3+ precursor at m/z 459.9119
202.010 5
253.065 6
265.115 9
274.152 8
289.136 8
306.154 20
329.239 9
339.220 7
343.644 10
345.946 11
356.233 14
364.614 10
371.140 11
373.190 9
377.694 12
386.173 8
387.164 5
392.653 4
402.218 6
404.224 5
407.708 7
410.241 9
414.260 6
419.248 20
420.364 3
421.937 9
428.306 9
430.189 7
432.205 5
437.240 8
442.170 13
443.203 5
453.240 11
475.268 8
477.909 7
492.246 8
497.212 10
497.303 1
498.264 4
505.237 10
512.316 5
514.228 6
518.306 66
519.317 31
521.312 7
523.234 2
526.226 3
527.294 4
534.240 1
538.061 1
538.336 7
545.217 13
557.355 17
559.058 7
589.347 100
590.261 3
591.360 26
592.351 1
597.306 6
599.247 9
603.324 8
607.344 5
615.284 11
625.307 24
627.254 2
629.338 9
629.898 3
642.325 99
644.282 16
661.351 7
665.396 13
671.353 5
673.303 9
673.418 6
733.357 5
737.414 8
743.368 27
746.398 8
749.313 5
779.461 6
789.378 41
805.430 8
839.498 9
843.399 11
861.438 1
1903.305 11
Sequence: KQVGNDFAVIMR - 99%
PTMs: none; Formula: C60H100N18O17S; Calculated mass: 1376.7235 Da; Precursor mass error: -6.9 ppm; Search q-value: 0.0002; Protein: 2,4-dienoyl-CoA reductase (SAMN05444388_104200, A0A1M5MJV0); Location: 212-223; Protein's organism: Flavobacterium johnsoniae; Neutral mass: 1376.714 Da; Residues whose order the peaks leave open: K1-V3, G4-N5, M11-R12
Interpreted peaks:
y5	589.347
b6	642.325
y4	518.306
b7	789.378
y2	306.154
y3	419.248
b3	356.233
b8-NH3	843.399
y2-NH3	289.136
y3-NH3	402.218
b5	527.294

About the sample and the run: Taxon: Flavobacterium johnsoniae. enzyme=trypsin. Run on timsTOF Pro.